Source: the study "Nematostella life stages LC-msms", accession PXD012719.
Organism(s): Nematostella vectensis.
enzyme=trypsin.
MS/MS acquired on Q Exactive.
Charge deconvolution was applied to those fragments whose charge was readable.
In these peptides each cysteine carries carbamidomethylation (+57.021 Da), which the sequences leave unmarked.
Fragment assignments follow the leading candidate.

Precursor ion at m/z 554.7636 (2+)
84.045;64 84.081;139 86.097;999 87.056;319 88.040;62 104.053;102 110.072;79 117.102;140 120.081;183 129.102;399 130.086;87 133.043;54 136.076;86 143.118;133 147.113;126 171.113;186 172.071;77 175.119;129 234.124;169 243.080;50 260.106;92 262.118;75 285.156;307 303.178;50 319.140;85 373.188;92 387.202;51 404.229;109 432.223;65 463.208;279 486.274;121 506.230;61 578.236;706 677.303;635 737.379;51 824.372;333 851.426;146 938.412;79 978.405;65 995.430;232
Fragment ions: y1 at 175.119, y2 at 303.178, y3 at 463.208, y4 at 578.236, y5 at 677.303, y6 at 824.372, y7 at 938.412, y8 at 995.430, b2 at 171.113, b3 at 285.156, b4 at 432.223, y8-NH3 at 978.405, a2 at 143.118, a4 at 404.229, GN internal at 172.071, NF-CO internal at 234.124, NF internal at 262.118, GNF internal at 319.140, Q-NH3 immonium at 84.045, L/I immonium at 86.097, N immonium at 87.056, D immonium at 88.040, F immonium at 120.081, C(cam) immonium at 133.043
Candidate sequences:
  LGNFVDCQR (99%)
Mass error: -0.4 ppm | Share of listed intensity explained: 75% | Backbone bonds with an ion: 8 of 8 | Source protein: Spermatogenesis-associated protein 20-like TRX domain-containing protein (NEMVEDRAFT_v1g171824, A7SLB5) | Species: Nematostella vectensis | Stretches of unproven order: none